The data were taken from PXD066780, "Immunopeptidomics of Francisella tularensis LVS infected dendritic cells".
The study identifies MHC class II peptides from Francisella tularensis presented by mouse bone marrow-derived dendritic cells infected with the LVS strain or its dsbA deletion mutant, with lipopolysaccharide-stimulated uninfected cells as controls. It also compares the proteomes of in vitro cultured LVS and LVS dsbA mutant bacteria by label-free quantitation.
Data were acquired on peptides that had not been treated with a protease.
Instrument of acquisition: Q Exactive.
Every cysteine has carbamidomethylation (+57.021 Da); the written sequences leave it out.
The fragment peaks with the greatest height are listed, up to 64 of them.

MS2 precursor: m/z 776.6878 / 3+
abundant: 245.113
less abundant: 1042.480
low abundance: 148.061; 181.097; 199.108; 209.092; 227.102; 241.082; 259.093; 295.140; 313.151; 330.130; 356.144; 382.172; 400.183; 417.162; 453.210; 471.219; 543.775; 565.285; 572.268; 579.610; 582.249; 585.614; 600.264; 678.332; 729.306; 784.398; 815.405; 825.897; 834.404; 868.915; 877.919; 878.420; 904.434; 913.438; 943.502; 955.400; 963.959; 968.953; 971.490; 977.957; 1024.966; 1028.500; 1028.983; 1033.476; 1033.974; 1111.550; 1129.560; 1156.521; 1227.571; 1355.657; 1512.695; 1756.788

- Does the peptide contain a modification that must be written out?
  None.

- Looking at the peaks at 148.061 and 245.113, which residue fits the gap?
  The gap comes to 97.052. The residue that fits is proline (P), residue mass 97.053.

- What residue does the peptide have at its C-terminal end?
  The residue is glutamate (E).

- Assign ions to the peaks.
  148.061 (y1), 245.113 (y2), 1756.788 (y17), 572.268 (b5), 815.405 (b7), 971.490 (b9), 1129.560 (b11), 565.285 (b11++), 1355.657 (b13), 678.332 (b13++), 834.404 (b16++), 877.919 (b17++), 913.438 (b18++), 977.957 (b19++), 1042.480 (b20++), 227.102 (y2-H2O), 356.144 (y3-H2O), 955.400 (y9-H2O), 1111.550 (b11-H2O), 825.897 (b16-NH3++), 868.915 (b17-H2O++), 904.434 (b18-H2O++), 968.953 (b19-H2O++), 1033.476 (b20-H2O++), 1033.974 (b20-NH3++), 943.502 (a9), 181.097 (internal TP-H2O), 199.108 (internal TP), 241.082 (internal EE-H2O), 259.093 (internal EE), 295.140 (internal PTN-H2O), 313.151 (internal PTN), 330.130 (internal AEE), 400.183 (internal PTNS), 417.162 (internal SAEE), 471.219 (internal PTNSA), 600.264 (internal PTNSAE), 878.420 (b17++ isotope)

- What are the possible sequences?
  KAQEDSRGVGTPEPTNSAEEPE (confidence 0.90)

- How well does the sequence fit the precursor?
  theoretical_mz=776.6911; error=-4.2 ppm.

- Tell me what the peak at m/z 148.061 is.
  The ion at m/z 148.061 is y1, corresponding to the last residue (E), charge 1+.

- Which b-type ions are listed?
  b5, b7, b9, b11, b13, b16, b17, b18, b19 and b20.

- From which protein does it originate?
  Receptor-type tyrosine-protein phosphatase C (Ptprc, P06800, Mus musculus), residues 1257 to 1278; the same sequence is also encoded elsewhere (other genes: 1).